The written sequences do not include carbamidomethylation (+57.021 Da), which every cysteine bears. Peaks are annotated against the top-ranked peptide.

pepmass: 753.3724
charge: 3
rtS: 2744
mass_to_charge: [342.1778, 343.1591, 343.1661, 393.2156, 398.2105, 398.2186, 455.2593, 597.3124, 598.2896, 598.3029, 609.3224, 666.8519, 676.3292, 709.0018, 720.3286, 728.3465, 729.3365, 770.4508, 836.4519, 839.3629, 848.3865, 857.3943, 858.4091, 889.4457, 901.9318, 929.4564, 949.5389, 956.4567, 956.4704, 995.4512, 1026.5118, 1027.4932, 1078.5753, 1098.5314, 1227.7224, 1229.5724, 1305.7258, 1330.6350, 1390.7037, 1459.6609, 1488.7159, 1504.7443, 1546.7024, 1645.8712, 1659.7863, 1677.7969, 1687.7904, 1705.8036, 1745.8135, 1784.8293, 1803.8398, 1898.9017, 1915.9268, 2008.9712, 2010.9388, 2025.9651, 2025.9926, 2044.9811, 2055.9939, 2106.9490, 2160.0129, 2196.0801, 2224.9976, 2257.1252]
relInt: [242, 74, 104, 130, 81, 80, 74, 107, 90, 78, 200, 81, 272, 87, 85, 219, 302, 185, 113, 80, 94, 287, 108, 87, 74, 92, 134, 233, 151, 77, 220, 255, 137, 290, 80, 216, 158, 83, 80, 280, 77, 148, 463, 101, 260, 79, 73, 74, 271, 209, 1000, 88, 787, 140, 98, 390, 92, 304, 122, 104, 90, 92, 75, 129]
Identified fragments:
ion	m/z
b3	342.1778
y3	398.2186
b4	455.2593
y5	597.3124
y6	728.3465
y7	857.3943
y8	956.4567
y9	1027.4932
y10	1098.5314
y11	1229.5724
y12	1330.6350
y13	1459.6609
y14	1546.7024
y15	1659.7863
y17	1803.8398
y18-H2O	1898.9017
y19	2044.9811
Sequence: VNQIGSLSETMAAVQ(deam)MAQHNK (tentative, 55%); alternatively VNQIGSLSETMAAVQMAQ(deam)HNK (speculative, 35%)
From protein: Enolase (eno, A0A3M7TCH9); Protein's organism: Chryseobacterium nematophagum

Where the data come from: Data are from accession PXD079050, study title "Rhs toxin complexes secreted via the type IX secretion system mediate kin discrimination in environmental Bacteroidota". The analysed material came from Chryseobacterium nematophagum. Conditions of this sample: material: culture supernatant (secreted proteins); genotype: wild type; time: overnight culture; extract: TCA precipitation. For digestion, trypsin was used. Acquisition instrument: timsTOF HT.